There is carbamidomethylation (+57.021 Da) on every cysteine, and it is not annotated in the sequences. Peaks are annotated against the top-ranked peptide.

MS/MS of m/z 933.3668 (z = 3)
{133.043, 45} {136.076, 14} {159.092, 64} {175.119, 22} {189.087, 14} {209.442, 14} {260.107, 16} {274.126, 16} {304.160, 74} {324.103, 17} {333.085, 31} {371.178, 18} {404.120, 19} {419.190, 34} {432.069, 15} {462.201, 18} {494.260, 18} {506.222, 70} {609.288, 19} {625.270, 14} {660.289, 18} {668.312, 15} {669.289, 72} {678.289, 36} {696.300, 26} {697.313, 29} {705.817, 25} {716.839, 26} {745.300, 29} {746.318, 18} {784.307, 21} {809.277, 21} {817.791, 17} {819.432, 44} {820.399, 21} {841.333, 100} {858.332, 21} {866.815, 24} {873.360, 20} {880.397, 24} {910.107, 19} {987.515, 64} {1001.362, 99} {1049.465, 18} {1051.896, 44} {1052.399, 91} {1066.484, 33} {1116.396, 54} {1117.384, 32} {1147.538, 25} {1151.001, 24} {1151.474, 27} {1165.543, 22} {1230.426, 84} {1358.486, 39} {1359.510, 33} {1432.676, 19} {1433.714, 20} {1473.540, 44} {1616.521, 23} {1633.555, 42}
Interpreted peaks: 175.119 y1+, 304.160 y2+, 419.190 y3+, 506.222 y4+, 669.289 y5+, 784.307 y6+, 841.333 y7+, 1001.362 y8+, 1116.396 y9+, 1230.426 y10+, 1358.486 y12+, 1473.540 y13+, 1633.555 y14+, 866.815 y15++, 1051.896 y18++, 189.087 b2+, 462.201 b4+, 625.270 b5+, 696.300 b6+, 880.397 b8+, 1066.484 b9+, 1165.543 b10+, 1616.521 y14-NH3+, 678.289 b6-H2O+, 1147.538 b10-H2O+, 668.312 a6+, 260.107 internal-VC, 324.103 internal-CY, 333.085 internal-CDG, 745.300 internal-PSWVCD, 133.043 immonium C(cam), 136.076 immonium Y, 159.092 immonium W, 1052.399 y18++ isotope
Suggested sequence: TSLCYAPSWVCDGANDCGDYSDER (0.99)
Modifications: only the fixed ones
Precursor mass error: +3.4 ppm
Explained intensity: 69%
Bonds covered: 19 of 23
Protein: Prolow-density lipoprotein receptor-related protein 1 (Lrp1, Q91ZX7)
Protein positions: 2664-2687
Measured neutral mass: 2797.079 Da
Residues the ladder does not order: T1-S2, L3-C4, P7-S8, G13-A14

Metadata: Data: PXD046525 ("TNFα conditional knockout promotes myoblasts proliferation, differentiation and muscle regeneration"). The material is from Mus musculus. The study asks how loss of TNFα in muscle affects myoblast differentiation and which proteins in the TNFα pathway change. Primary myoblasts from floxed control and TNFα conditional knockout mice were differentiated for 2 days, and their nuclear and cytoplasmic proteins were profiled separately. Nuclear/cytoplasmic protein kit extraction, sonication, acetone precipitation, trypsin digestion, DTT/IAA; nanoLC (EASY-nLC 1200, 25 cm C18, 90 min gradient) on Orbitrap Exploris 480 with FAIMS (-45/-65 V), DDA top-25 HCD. Experimental condition: material: primary myoblasts; genotype: floxed control (Tnf flox); time: 2 days differentiation; extract: cytoplasmic protein fraction. Proteins were cut into peptides with trypsin. Measured on Orbitrap Exploris 480 (HCD).